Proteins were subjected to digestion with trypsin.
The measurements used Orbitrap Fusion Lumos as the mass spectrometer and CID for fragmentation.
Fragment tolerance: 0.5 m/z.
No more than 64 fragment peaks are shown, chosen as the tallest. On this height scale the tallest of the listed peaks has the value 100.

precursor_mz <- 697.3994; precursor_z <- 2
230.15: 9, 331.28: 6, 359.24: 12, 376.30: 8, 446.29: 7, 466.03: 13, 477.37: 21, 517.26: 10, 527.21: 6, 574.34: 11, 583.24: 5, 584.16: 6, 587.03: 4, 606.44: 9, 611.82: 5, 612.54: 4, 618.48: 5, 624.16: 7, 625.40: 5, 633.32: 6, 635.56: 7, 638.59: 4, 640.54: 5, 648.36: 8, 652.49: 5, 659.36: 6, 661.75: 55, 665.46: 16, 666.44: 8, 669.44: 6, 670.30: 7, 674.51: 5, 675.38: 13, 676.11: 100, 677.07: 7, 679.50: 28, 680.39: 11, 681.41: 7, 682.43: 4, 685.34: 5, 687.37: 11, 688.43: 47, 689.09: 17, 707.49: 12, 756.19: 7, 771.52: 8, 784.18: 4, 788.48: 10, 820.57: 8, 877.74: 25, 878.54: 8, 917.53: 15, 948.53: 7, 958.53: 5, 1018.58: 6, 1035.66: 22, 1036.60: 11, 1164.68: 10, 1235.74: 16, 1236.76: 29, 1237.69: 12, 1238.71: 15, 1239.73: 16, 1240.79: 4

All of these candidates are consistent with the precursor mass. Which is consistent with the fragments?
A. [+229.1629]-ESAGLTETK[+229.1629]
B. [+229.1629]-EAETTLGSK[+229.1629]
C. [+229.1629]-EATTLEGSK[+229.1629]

Answer A: [+229.1629]-ESAGLTETK[+229.1629]. Ion matches (b and y): 16 for A, 5 for B and 4 for C.

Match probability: 0.99
Fragment annotation: a1 = 331.28; b1 = 359.24; y1 = 376.30; b2 = 446.29; y7-18(2+) = 466.03; y2 = 477.37; b3 = 517.26; b4 = 574.34; y3 = 606.44; a5 = 659.36; b5-18 = 669.44; b5 = 687.37; p-18(2+) = 688.43; y4 = 707.49; b6 = 788.48; y5 = 820.57; b7 = 917.53; y7 = 948.53; y8 = 1035.66; y8 iso1 = 1036.60